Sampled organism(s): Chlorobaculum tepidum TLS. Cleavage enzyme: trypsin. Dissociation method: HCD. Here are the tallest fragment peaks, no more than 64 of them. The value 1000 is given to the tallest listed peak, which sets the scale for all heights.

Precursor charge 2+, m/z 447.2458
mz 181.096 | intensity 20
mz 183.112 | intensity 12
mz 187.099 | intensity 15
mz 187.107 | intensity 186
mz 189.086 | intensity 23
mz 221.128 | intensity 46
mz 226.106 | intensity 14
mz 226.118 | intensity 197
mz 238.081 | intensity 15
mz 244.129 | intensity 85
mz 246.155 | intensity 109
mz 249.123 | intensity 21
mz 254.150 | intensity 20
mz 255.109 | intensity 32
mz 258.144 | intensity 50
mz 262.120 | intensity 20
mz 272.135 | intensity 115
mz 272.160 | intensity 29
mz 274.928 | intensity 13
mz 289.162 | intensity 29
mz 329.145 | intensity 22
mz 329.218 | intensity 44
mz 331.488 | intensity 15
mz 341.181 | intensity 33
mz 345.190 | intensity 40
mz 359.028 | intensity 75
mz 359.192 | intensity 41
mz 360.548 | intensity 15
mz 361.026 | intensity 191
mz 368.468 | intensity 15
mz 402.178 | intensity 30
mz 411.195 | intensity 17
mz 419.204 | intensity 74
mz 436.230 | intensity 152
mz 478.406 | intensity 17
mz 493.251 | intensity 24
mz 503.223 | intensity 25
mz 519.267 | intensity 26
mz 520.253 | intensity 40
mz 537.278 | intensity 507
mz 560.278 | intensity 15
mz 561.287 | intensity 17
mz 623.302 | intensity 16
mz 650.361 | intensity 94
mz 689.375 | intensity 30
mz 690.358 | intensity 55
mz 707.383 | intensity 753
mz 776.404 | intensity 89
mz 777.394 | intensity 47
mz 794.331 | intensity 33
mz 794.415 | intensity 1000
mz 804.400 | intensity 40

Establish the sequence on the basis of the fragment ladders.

Taking the precursor at m/z 447.2458 with its charge of 2+, we get a neutral mass of 892.477 Da.

y ions in order from the C-terminus, measured from water plus a proton (19.018):
y2 289.162: +270.144 = a gap that could be N + R
y3 436.230: +147.068 = F
y4 537.278: +101.048 = T
y5 650.361: +113.083 = L/I
y6 707.383: +57.022 = G
y7 794.415: +87.032 = S
What is left from the last y ion to MH+: 99.07 = V

For the b series, read from the N-terminus and start from a proton (1.007):
b2 187.107: +186.100 = a gap that could be S + V
b3 244.129: +57.022 = G

Sequence with mass gaps: VSGLTF(270.144 Da). L stands for leucine or isoleucine, which have the same mass.

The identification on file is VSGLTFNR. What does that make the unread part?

The gap of 270.144 is NR, calculated 270.144.
The whole peptide comes to 892.477 Da, against 892.477 measured.

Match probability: 0.99
Identified fragments: 187.107 b2 | 221.128 int(TF-CO) | 226.118 b3-H2O | 244.129 b3 | 249.123 int(TF) | 254.150 int(GLT-H2O) | 258.144 int(SGL) | 262.120 int(FN) | 272.135 y2-NH3 | 272.160 int(GLT) | 289.162 y2 | 345.190 y6-H2O^2 | 359.192 int(SGLT) | 419.204 y3-NH3 | 436.230 y3 | 519.267 y4-H2O | 520.253 y4-NH3 | 537.278 y4 | 650.361 y5 | 689.375 y6-H2O | 690.358 y6-NH3 | 707.383 y6 | 776.404 y7-H2O | 777.394 y7-NH3 | 794.415 y7